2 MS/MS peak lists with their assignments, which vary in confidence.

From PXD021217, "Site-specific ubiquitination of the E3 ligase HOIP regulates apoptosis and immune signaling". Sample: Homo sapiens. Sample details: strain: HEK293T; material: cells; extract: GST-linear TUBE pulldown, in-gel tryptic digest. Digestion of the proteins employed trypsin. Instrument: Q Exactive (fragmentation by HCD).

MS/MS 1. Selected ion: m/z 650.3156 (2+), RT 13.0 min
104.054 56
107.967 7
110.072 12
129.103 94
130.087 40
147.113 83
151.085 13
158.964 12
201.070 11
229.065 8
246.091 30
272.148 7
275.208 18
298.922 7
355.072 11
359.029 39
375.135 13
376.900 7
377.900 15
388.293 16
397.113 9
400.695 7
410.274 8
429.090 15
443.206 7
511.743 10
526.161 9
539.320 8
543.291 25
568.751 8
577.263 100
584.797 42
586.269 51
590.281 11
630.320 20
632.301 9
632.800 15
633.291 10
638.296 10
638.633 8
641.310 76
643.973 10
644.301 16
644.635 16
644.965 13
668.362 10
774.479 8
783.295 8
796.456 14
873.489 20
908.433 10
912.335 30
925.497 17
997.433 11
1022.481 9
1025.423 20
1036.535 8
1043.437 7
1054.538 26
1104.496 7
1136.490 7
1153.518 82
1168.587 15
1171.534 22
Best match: MNEEKEELKK + a sodium ion in place of a proton (+21.982 Da) (site open) (0.90)
Identified fragments: {"y1 +K": 147.113, "y2 +K": 275.208, "y3 +L": 388.293, "y4 +E(+21.98)": 539.320, "y5 +E": 668.362, "y6 +K": 796.456, "y7 +E": 925.497, "y8 +E": 1054.538, "y9 +N": 1168.587, "y9++": 584.797, "b2 +MN": 246.091, "b3 +E": 375.135, "b7": 912.335, "b8 +L": 1025.423, "b9 +K": 1153.518, "b9++": 577.263, "y1-H2O": 129.103, "y1-NH3": 130.087, "y8-H2O": 1036.535, "b2-NH3": 229.065, "b9-NH3": 1136.490, "b9-NH3++": 568.751, "a8": 997.433, "precursor-H2O++": 641.310, "imm. M": 104.054}

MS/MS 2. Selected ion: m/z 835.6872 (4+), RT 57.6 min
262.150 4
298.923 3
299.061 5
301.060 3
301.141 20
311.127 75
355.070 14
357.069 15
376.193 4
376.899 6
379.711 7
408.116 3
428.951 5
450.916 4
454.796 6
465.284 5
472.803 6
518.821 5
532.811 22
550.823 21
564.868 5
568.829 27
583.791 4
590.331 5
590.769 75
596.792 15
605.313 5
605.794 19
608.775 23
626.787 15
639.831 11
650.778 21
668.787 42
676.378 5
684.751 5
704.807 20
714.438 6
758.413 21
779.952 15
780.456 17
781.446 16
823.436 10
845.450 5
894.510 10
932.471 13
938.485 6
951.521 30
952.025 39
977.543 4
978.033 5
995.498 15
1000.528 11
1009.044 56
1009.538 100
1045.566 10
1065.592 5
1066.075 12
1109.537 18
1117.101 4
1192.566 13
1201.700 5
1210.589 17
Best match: none found